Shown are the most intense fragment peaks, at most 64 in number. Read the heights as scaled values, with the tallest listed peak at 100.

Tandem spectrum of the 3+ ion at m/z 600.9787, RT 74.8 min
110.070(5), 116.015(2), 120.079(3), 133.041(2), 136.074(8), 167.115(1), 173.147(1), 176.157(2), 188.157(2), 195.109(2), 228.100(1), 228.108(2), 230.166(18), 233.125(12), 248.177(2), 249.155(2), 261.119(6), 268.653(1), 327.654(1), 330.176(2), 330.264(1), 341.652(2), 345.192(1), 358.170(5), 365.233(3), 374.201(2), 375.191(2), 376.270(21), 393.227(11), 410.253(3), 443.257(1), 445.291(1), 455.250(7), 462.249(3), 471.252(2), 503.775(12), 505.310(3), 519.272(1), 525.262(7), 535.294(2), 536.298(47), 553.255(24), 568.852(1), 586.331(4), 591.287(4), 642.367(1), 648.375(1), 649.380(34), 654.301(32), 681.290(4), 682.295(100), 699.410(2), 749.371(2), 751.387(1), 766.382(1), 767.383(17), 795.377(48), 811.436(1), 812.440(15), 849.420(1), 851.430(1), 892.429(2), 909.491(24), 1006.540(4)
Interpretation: (tmt)-YC(cam)ELPPYLC(cam)K(tmt), probability 99%
Formula: C77[13C]8H131N15[15N]2O21S2; Calculated mass: 1799.9356 Da; Precursor mass error: -11.8 ppm; Backbone bonds with an ion: 9 of 9; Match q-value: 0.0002; Protein match: Lysophospholipase D GDPD1 (Gdpd1, Q9CRY7); Protein positions: 106-115
Labelled peaks: 133.041 (imm C(cam)) | 136.074 (imm Y) | 167.115 (internal PP-28) | 195.109 (internal PP) | 230.166 (intact tag) | 233.125 (internal PY-28) | 261.119 (internal PY) | 268.653 (y2(2+)) | 358.170 (internal PPY) | 365.233 (a1) | 374.201 (internal PYL) | 376.270 (y1) | 393.227 (b1) | 455.250 (y5(2+)) | 471.252 (internal LPPY) | 503.775 (y6(2+)) | 519.272 (y2-17) | 525.262 (a2) | 536.298 (y2) | 553.255 (b2) | 649.380 (y3) | 654.301 (a3) | 682.295 (b3) | 767.383 (a4) | 795.377 (b4) | 812.440 (y4) | 892.429 (b5) | 909.491 (y5) | 1006.540 (y6)

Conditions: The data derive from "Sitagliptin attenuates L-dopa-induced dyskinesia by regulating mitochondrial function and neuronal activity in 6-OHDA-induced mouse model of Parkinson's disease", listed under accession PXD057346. Species of origin: Mus musculus. Sample details: run type: fraction series; material: striatum; mixed conditions: vehicle + L-dopa and sitagliptin + L-dopa; fraction: fraction 09. Proteins were subjected to digestion with trypsin. The instrument was Orbitrap Exploris 240, and the fragmentation method was HCD.